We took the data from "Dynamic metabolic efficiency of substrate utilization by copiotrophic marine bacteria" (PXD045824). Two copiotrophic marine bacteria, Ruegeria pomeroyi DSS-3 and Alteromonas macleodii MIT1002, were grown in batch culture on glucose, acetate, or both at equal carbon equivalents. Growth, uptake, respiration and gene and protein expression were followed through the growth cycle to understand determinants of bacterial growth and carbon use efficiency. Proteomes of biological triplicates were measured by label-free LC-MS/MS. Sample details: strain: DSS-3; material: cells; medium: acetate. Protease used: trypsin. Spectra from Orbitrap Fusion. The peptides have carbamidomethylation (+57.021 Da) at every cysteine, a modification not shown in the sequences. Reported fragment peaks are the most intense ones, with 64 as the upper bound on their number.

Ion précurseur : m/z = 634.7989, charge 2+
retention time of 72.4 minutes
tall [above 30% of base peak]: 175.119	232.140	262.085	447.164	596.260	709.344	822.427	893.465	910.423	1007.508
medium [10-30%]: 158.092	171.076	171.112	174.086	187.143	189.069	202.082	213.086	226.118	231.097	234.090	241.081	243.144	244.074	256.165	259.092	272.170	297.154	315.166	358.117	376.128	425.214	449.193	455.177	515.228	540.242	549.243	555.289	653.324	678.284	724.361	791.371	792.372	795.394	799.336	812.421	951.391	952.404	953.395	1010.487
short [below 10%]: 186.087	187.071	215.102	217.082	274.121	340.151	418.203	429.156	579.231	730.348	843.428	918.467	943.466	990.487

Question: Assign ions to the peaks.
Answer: 175.119 (y1 +R); 449.193 (y3 +CN); 596.260 (y4 +F); 709.344 (y5 +I); 822.427 (y6 +I); 893.465 (y7 +A); 1007.508 (y8 +N); 262.085 (b2 +CT); 376.128 (b3 +N); 447.164 (b4 +A); 158.092 (y1-NH3); 579.231 (y4-NH3); 990.487 (y8-NH3); 244.074 (b2-H2O); 358.117 (b3-H2O); 429.156 (b4-H2O); 234.090 (a2); 186.087 (int(NA))

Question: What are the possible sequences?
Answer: CTNAIIFCNR, confident, 99%
Apparently also in the isolation window: NSLCIEMADGR (2+, m/z 633.28): 202.082 (b2); 232.140 (y2); 315.166 (b3); 418.203 (y4); 549.243 (y5); 678.284 (y6); 791.371 (y7)